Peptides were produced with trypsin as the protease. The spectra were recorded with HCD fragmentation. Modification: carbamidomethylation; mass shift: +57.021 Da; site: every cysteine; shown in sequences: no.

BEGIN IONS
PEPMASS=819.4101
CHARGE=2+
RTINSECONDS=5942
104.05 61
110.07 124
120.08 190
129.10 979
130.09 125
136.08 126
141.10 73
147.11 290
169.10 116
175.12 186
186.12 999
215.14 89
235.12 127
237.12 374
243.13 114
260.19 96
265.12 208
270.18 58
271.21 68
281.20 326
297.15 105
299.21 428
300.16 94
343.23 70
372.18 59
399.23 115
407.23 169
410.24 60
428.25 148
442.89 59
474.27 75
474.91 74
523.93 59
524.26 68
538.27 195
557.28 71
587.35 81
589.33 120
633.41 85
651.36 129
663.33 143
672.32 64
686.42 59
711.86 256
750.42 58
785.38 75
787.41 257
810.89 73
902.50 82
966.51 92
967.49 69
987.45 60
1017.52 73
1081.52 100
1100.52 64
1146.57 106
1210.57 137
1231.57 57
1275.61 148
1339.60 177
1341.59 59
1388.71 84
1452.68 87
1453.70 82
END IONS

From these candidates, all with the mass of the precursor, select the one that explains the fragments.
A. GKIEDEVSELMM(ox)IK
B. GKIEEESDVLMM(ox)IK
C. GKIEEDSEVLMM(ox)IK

C; GKIEEDSEVLMM(ox)IK.

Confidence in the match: near certain
Peak identities: b2 (186.12); y1-18 (129.10); b3 (299.21); b3-18 (281.20); y1 (147.11); prec-64^2 (787.41); y4 (538.27); y11 (1339.60); y3 (407.23); y11-64 (1275.61); b4 (428.25); y10 (1210.57); y5 (651.36); y1-17 (130.09); b2-17 (169.10); internal IE (243.13); y10-64 (1146.57); y9 (1081.52); y2 (260.19); y8 (966.51); internal IE-28 (215.14); y12 (1452.68); y8-64 (902.50); y5-64 (587.35); y4-64 (474.27); y9-64 (1017.52); prec-17^2 (810.89); b5 (557.28); y3-64 (343.23); a3 (271.21); b6 (672.32); immonium M (104.05); b4-18 (410.24); b9 (987.45); internal IEE (372.18); y6 (750.42); b11 (1231.57)